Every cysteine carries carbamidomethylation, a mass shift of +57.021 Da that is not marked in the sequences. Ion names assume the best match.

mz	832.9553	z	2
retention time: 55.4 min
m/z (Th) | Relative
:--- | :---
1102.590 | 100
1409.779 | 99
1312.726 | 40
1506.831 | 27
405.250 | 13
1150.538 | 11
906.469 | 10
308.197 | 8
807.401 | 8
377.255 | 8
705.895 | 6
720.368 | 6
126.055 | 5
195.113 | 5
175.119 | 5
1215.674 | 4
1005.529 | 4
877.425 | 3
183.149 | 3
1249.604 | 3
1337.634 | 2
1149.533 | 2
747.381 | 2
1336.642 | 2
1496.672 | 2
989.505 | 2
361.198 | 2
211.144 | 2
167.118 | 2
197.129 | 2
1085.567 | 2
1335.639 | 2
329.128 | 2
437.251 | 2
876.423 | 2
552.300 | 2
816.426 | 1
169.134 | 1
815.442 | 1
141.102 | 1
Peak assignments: y1 +R = 175.119 | y3 +YV = 437.251 | y6 +PGE = 720.368 | y7 +S = 807.401 | y8 +V = 906.469 | y9 +V = 1005.529 | y10 +P = 1102.590 | y11 +I = 1215.674 | y12 +P = 1312.726 | y13 +P = 1409.779 | y14 +P = 1506.831 | y10-NH3 = 1085.567 | int. PP-CO = 167.118 | int. PV-CO = 169.134 | int. PI-CO = 183.149 | int. PP = 195.113 | int. PV = 197.129 | int. PI = 211.144 | int. PPI = 308.197 | int. PPPI = 405.250
Likeliest peptide: SAPPPIPVVSPGEYVR
Est. probability: 99%
PTMs: none | Chemical formula: C77H121N19O22 | Share of listed intensity explained: 84% | Backbone bonds with an ion: 11 of 15 | Observed mass: 1663.896 Da
Probably mixed in: APCSVCIETGVEWR [z=2] - b3 = 329.128 | y2 = 361.198 | y6 = 747.381 | y7 = 876.423 | y8 = 989.505 | y9 = 1149.533 | y11 = 1335.639

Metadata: Sample details: organism: Treponema phagedenis; material: cell pellet. The proteins were cleaved with trypsin. Data acquired on Q Exactive.